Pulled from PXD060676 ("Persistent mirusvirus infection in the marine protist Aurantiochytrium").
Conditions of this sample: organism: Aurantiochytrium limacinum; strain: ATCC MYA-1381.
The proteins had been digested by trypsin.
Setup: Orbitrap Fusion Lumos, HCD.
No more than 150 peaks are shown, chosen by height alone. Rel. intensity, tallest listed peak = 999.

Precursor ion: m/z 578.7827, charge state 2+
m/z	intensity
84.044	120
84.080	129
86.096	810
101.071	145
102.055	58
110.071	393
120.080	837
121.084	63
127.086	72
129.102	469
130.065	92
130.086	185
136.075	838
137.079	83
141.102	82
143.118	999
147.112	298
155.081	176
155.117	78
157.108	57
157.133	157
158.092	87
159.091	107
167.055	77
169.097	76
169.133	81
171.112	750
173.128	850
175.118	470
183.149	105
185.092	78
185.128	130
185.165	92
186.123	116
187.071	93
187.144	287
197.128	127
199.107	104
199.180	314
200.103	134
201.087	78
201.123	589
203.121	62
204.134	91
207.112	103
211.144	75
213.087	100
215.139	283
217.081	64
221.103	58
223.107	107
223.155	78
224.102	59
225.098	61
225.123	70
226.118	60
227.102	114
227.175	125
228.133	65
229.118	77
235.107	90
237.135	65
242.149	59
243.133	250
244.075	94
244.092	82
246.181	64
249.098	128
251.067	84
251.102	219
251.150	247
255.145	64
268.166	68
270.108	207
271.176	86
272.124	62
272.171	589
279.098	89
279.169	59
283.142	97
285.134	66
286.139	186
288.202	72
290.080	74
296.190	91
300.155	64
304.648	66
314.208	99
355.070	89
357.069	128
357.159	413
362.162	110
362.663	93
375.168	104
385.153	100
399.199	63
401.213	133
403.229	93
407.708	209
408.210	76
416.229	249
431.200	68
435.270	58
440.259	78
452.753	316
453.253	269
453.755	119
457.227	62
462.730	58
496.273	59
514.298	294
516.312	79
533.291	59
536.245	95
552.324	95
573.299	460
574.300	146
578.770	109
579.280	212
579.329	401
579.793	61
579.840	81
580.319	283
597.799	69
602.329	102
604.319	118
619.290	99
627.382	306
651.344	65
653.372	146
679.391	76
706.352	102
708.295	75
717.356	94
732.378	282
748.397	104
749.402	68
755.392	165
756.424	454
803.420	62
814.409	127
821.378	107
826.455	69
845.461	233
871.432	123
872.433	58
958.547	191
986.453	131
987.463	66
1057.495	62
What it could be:
* VADGPDSVHLF: medium
Annotation:
y2 +LF: 279.169
y3 +H: 416.229
y5 +SV: 602.329
y6 +D: 717.356
y7 +P: 814.409
y7²⁺: 407.708
y8 +G: 871.432
y9 +D: 986.453
y10 +A: 1057.495
b2 +VA: 171.112
b3 +D: 286.139
a2: 143.118
internal-ADG: 244.092
internal-DGP: 270.108
internal-PDSVH: 536.245
L/I immonium: 86.096
H immonium: 110.071
F immonium: 120.080
F immonium isotope: 121.084
y7²⁺ isotope: 408.210
y8 isotope: 872.433
y9 isotope: 987.463